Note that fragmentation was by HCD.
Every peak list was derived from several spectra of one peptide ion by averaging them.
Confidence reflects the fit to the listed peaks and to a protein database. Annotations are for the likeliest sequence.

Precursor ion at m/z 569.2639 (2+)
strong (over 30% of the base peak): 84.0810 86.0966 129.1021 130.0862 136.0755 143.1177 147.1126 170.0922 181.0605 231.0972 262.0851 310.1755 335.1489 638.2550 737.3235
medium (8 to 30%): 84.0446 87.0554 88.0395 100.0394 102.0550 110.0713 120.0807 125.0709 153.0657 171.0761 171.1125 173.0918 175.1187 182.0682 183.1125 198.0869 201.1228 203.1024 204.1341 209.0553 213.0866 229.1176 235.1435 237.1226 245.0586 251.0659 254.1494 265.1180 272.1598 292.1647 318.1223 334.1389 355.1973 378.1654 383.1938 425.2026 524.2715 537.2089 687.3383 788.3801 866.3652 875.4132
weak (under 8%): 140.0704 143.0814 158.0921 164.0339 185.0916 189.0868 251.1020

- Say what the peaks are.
  175.1187: y1
335.1489: y2
537.2089: y4
638.2550: y5
737.3235: y6
866.3652: y7
171.1125: b2
272.1598: b3
158.0921: y1-NH3
318.1223: y2-NH3
254.1494: b3-H2O
383.1938: b4-H2O
143.1177: a2
84.0446: imm E-H2O
86.0966: imm L/I
88.0395: imm D
102.0550: imm E

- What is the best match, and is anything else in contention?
  GLTEVTSDC[+57.0215]R [very high]

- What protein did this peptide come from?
  Acetate kinase (ackA, P0A6A3), residues 278 to 287.